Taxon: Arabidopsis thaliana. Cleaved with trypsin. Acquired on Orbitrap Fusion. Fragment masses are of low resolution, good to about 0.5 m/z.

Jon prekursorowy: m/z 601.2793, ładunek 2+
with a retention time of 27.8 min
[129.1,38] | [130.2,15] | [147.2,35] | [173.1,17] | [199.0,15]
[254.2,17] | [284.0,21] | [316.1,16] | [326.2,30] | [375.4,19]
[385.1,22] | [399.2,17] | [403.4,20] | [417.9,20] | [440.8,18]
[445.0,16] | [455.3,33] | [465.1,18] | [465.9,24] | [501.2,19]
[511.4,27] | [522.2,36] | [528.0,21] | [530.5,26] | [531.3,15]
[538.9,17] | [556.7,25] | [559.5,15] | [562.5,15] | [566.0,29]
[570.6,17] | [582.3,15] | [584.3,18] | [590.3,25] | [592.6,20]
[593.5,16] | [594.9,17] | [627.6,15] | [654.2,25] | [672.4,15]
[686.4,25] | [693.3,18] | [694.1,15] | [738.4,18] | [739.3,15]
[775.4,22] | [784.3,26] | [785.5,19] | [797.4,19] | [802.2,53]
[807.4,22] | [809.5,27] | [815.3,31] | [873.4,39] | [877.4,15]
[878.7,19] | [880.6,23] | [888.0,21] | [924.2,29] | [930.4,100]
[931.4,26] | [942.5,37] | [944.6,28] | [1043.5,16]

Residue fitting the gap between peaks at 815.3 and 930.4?
The gap is 115.1, which matches aspartate (D), residue mass 115.0.

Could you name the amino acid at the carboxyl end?
K (lysine).

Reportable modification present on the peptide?
Yes, list carbamidomethylation on C8.

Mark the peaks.
129.1 y1-H2O | 147.2 y1 | 254.2 b3-H2O | 465.9 y7++ | 522.2 y8++ | 566.0 y9++ | 592.6 p-H2O++ | 686.4 y5 | 797.4 y6-H2O | 815.3 y6 | 930.4 y7 | 931.4 y7 M+1 | 942.5 b8 | 1043.5 y8

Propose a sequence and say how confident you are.
* ASIDEHEC[Carbamidomethyl]LK - 99%

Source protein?
UDP-glycosyltransferase 73B1 (UGT73B1, Q8VZE9), residues 271 to 280; it is shared, with other genes numbering 1.

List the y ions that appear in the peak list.
y1, y5, y6, y7, y8 and y9.